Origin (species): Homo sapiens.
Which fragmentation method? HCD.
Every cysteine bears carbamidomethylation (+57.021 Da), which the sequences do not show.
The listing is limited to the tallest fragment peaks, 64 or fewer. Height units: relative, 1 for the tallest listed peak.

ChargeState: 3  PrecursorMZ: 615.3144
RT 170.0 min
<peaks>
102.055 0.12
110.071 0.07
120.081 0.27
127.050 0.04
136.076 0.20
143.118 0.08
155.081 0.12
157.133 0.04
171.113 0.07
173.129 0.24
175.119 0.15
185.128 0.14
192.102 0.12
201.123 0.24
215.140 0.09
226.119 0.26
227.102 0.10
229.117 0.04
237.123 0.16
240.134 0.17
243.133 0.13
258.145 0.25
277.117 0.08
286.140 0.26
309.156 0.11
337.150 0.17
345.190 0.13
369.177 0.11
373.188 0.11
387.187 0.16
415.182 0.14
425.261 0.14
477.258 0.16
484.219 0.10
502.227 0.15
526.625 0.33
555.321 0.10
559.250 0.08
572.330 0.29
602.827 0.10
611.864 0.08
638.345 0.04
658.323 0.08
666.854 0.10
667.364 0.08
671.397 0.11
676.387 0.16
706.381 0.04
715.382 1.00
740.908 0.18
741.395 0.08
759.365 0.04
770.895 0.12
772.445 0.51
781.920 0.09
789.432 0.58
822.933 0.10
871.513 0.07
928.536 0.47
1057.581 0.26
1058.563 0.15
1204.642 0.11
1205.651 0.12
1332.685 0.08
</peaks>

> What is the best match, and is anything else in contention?
1. N[Deamidated]GIEPGAFEGVTVFHIR | near certain

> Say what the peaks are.
102.055 → imm(E)
110.071 → imm(H)
120.081 → imm(F)
143.118 → GI-CO internal
155.081 → PG internal
171.113 → GI internal
173.129 → VT-CO internal
175.119 → y1
201.123 → VT internal
215.140 → IE-CO internal
226.119 → PGA internal
227.102 → EP internal
243.133 → IE internal
258.145 → a3
277.117 → FE internal
286.140 → b3
373.188 → PGAF internal
387.187 → a4
415.182 → b4
425.261 → y3
502.227 → PGAFE internal
559.250 → PGAFEG internal
572.330 → y4
602.827 → y10++
638.345 → y11++
666.854 → y12++
671.397 → y5
706.381 → y13-H2O++
715.382 → y13++
770.895 → y14-H2O++
772.445 → y6
871.513 → y7
928.536 → y8
1057.581 → y9
1204.642 → y10
1205.651 → y10 iso1